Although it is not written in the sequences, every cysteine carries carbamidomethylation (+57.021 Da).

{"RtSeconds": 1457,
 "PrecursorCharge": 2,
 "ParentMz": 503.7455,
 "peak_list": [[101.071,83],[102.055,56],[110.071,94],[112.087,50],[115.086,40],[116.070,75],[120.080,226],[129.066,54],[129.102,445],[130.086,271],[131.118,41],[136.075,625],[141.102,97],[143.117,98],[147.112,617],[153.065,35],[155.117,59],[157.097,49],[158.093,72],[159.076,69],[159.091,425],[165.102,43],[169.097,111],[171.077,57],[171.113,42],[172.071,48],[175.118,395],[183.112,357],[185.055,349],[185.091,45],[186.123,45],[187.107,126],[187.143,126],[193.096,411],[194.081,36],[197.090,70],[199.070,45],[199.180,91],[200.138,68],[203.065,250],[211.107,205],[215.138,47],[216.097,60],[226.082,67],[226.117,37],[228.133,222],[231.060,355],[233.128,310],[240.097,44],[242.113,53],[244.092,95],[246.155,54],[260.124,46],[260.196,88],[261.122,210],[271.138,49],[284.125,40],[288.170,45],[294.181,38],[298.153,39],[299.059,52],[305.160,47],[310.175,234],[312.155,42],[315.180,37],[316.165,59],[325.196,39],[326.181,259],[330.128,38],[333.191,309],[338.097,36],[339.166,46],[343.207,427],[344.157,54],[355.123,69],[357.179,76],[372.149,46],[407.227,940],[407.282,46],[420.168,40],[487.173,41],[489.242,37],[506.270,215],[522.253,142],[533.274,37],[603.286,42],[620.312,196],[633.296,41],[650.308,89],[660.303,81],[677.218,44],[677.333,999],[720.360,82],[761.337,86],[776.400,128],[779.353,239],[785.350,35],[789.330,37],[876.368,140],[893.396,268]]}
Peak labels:
m/z 147.112: y1
m/z 310.175: y2
m/z 407.227: y3
m/z 522.253: y4
m/z 650.308: y5
m/z 779.353: y6
m/z 893.396: y7
m/z 228.133: b2
m/z 357.179: b3
m/z 129.102: y1-H2O
m/z 130.086: y1-NH3
m/z 761.337: y6-H2O
m/z 876.368: y7-NH3
m/z 211.107: b2-NH3
m/z 339.166: b3-H2O
m/z 200.138: a2
m/z 372.149: internal NEQ
m/z 487.173: internal NEQD
m/z 101.071: imm. Q
m/z 102.055: imm. E
m/z 136.075: imm. Y
Top candidate: LNEQDPYK
Conf.: 99%
Elemental formula: C44H67N11O16
Calculated mass: 1005.4767 Da
Precursor mass error: -0.3 ppm
Backbone bonds with an ion: 7 of 7
Protein: DRBM domain-containing protein (DASC09_053090, A0AAV5QT96)
Position in protein: 434-441
Residues whose order the peaks leave open: none

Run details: The protease here was trypsin. MS2 spectra: HCD, acquired on Q Exactive.